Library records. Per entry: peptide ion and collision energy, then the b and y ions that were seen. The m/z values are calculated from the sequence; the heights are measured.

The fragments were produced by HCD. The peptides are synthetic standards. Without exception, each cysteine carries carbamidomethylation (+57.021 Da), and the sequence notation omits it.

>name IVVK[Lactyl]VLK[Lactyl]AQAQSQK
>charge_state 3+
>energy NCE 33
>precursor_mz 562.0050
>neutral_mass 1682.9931
Ion m/z    rel. int.  assignment
================================
147.113    48         y1+
181.605    29         y3++
213.160    88         b2+
275.171    10         y2+
312.228    9          b3+
362.203    46         y3+
462.810    11         b7++
490.262    26         y4+
498.329    16         b8++
512.344    71         b4+
561.299    82         y5+
611.413    59         b5+
689.358    55         y6+
724.497    36         b6+
760.395    100        y7+
924.613    12         b7+
960.511    39         y8+
1073.595   22         y9+
1172.663   18         y10+

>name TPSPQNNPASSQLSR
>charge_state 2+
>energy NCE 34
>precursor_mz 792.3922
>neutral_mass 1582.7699
Ion m/z    rel. int.  assignment
================================
175.119    93         y1+
199.108    12         b2+
286.140    10         b3+
375.235    2          y3+
383.193    100        b4+
994.459    5          b10+
1298.645   3          y12+
1409.666   4          b14+

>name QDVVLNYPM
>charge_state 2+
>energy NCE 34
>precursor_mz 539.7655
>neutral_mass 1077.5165
Ion m/z    rel. int.  assignment
================================
150.058    3          y1+
244.093    9          b2+
247.111    100        y2+
343.161    16         b3+
410.174    5          y3+
442.230    9          b4+
555.314    3          b5+
669.357    4          b6+
832.420    1          b7+

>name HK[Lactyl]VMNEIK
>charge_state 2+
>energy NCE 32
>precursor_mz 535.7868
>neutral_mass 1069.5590
Ion m/z    rel. int.  assignment
================================
147.113    96         y1+
260.197    57         y2+
338.182    86         b2+
406.192    18         b6++
437.251    29         b3+
503.282    14         y4+
568.291    20         b4+
634.323    9          y5+
682.334    15         b5+
733.391    42         y6+
811.377    100        b6+
924.461    5          b7+
933.507    51         y7+

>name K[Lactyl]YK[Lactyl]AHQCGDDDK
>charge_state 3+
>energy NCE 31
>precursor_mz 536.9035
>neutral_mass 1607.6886
Ion m/z    rel. int.  assignment
================================
147.113    77         y1+
189.087    1          y3++
262.140    100        y2+
364.187    35         b2+
377.167    17         y3+
386.703    1          b5++
450.732    8          b6++
492.194    3          y4+
549.215    12         y5+
559.258    2          b8++
564.303    17         b3+
616.772    3          b9++
635.340    11         b4+
772.399    9          b5+
900.457    6          b6+

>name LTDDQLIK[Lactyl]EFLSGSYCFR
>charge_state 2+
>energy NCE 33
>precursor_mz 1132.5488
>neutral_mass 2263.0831
Ion m/z    rel. int.  assignment
================================
175.119    100        y1+
215.139    26         b2+
330.166    73         b3+
445.193    21         b4+
573.251    32         b5+

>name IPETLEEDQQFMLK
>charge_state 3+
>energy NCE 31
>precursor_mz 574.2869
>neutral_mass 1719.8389
Ion m/z    rel. int.  assignment
================================
147.113    100        y1+
211.144    13         b2+
260.197    35         y2+
340.187    7          b3+
391.237    13         y3+
441.234    16         b4+
538.306    28         y4+
554.318    24         b5+
666.364    16         y5+
683.361    7          b6+
755.858    3          y12++
794.423    8          y6+
812.404    7          b7+
909.450    7          y7+
927.431    10         b8+
1038.492   2          y8+
1183.548   1          b10+
1280.619   1          y10+

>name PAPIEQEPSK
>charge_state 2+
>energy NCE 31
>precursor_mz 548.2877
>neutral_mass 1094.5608
Ion m/z    rel. int.  assignment
================================
147.113    36         y1+
169.097    54         b2+
234.145    8          y2+
294.653    1          y5++
331.198    31         y3+
379.234    2          b4+
415.716    1          y7++
460.240    7          y4+
464.243    100        y8++
499.761    14         y9++
508.277    3          b5+
588.299    9          y5+
717.341    40         y6+
765.378    1          b7+
830.425    18         y7+
862.430    1          b8+
927.478    59         y8+
949.463    1          b9+
998.515    13         y9+

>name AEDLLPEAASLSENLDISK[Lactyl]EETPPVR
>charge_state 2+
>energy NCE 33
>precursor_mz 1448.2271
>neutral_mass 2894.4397
Ion m/z    rel. int.  assignment
================================
175.119    64         y1+
201.087    33         b2+
316.114    100        b3+
468.293    67         y4+
1114.574   52         y9+

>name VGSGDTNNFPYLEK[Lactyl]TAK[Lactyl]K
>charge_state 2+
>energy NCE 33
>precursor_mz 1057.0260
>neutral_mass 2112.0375
Ion m/z    rel. int.  assignment
================================
147.113    5          y1+
157.097    3          b2+
244.129    2          b3+
301.151    1          b4+
347.229    22         y2+
416.178    6          b5+
418.266    13         y3+
517.225    3          b6+
519.314    20         y4+
611.340    3          y9++
631.268    3          b7+
719.430    22         y5+
745.311    4          b8+
848.472    19         y6+
892.380    7          b9+
961.556    16         y7+
1124.620   8          y8+
1221.672   100        y9+
1368.741   19         y10+
1482.784   6          y11+
1596.827   4          y12+
1697.875   2          y13+

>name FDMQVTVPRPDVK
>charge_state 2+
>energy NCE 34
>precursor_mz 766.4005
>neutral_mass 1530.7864
Ion m/z    rel. int.  assignment
================================
147.113    28         y1+
246.181    22         y2+
263.103    35         b2+
394.143    10         b3+
458.261    5          y4+
522.202    18         b4+
621.270    6          b5+
711.415    78         y6+
810.483    26         y7+
911.531    100        y8+
1010.599   71         y9+
1138.658   19         y10+
1269.698   9          y11+
1286.620   16         b11+

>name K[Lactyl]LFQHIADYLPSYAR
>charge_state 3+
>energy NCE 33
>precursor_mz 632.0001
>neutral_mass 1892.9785
Ion m/z    rel. int.  assignment
================================
175.119    11         y1+
246.156    1          y2+
297.156    21         y5++
314.207    6          b2+
353.698    1          y6++
363.700    7          b5++
409.219    4          y3+
420.242    3          b6++
455.761    2          b7++
461.276    4          b3+
496.251    13         y4+
513.274    22         b8++
589.334    3          b4+
593.304    100        y5+
594.806    1          b9++
653.333    2          y11++
706.388    8          y6+
726.393    13         b5+
790.896    2          y13++
839.477    7          b6+
869.452    8          y7+
910.515    3          b7+
984.479    8          y8+
1025.542   33         b8+
1055.516   17         y9+
1168.600   3          y10+
1188.605   15         b9+
1301.689   2          b10+
1305.659   2          y11+